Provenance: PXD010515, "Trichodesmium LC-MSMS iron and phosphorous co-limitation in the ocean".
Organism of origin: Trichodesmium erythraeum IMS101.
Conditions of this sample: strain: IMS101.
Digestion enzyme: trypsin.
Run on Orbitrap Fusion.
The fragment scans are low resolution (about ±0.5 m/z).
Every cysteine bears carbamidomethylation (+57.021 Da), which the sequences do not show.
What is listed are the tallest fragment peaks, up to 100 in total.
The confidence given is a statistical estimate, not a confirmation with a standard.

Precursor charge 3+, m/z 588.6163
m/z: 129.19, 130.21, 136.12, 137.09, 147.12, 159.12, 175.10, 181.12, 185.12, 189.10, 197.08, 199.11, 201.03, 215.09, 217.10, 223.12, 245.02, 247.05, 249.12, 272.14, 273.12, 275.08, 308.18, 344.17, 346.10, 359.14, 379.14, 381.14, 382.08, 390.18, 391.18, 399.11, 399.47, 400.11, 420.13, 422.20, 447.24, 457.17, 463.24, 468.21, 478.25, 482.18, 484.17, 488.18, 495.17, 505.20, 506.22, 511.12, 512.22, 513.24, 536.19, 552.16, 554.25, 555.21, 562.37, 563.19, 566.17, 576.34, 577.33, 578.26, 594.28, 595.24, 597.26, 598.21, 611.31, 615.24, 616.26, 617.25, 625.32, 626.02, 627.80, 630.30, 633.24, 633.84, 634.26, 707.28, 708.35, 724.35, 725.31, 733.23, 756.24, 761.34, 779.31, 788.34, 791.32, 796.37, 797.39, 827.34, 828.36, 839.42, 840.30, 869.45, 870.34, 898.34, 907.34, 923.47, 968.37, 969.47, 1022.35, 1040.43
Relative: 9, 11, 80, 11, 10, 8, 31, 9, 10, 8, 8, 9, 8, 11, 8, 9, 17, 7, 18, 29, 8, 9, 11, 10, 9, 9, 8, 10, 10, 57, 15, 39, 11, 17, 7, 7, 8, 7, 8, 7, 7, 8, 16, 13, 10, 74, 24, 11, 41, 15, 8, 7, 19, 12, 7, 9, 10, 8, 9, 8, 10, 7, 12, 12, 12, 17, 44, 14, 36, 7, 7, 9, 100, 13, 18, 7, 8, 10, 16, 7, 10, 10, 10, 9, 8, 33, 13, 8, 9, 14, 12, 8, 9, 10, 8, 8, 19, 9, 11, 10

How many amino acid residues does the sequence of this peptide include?
Number of residues: 14.

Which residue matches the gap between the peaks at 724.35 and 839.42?
The gap is 115.07, which matches aspartate (D), residue mass 115.03.

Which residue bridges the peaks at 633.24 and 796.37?
The match is tyrosine (Y): gap 163.13, residue mass 163.06.

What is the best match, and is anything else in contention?
FNHILVDEYQDTNR (confident)

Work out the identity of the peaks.
imm. Y 136.12; y1 175.10; b2-NH3 245.02; y2-NH3 272.14; b3-H2O 381.14; y3 390.18; y3 isotope 391.18; b3 399.11; b7 2+ 420.13; y7 2+ 463.24; y4-NH3 488.18; b4-NH3 495.17; y4 505.20; y4 isotope 506.22; b4 512.22; b4 isotope 513.24; b9 2+ 566.17; y5-H2O 615.24; y5-NH3 616.26; y5-NH3 isotope 617.25; b5 625.32; b10 2+ 630.30; y5 633.24; b6-NH3 707.28; b6 724.35; y6-NH3 779.31; y6 796.37; y6 isotope 797.39; b7 839.42; b8 968.37; b8 isotope 969.47; y8 1040.43